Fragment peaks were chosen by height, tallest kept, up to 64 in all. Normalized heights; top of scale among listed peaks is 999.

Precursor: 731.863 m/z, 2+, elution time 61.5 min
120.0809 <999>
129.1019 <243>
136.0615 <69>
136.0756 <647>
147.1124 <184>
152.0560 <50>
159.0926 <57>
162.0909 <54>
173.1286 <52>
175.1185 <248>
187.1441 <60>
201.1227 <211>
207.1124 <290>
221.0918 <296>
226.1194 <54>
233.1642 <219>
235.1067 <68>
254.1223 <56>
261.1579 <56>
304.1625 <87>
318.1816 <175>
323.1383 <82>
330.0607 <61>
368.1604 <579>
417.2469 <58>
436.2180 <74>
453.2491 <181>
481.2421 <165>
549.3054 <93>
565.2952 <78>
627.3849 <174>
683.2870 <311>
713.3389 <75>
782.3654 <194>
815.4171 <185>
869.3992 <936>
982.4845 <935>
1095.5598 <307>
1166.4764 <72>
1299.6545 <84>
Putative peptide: YGFILSVSEYER (confident)
Modifications: none | Chemical formula: C68H99N15O21 | Monoisotopic mass: 1461.7140 Da | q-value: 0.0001 | Protein match: Probable mannosyltransferase KTR3 (KTR3, P38130) | Species: Saccharomyces cerevisiae | Precursor neutral mass: 1461.711 Da | Residues the ladder does not order: S8-Y10
Peak annotations:
  175.1185 y1
  304.1625 y2
  683.2870 y5
  782.3654 y6
  869.3992 y7
  982.4845 y8
  1095.5598 y9
  1299.6545 y11
  221.0918 b2
  368.1604 b3
  481.2421 b4
  453.2491 a4
  173.1286 internal-LS-CO
  201.1227 internal-LS
  233.1642 internal-FI-CO
  261.1579 internal-FI
  318.1816 internal-GFI
  120.0809 imm. F
  136.0756 imm. Y

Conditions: This one is from Saccharomyces cerevisiae. IgG affinity purification of protein A-tagged NAT subunits with ribosomes; overnight trypsin digestion; nanoLC C18 50 cm column, 98 min gradient; Q Exactive Plus, positive mode, Top20 data-dependent HCD. Sample conditions: strain: BY4741; material: cells; genotype: ARD1-protein A tagged; treatment: bait Ard1p (NatA); extract: IgG affinity purification of translating ribosomes (sel-TRAP). Peptides were generated by digestion with trypsin. Fragmentation was carried out by HCD.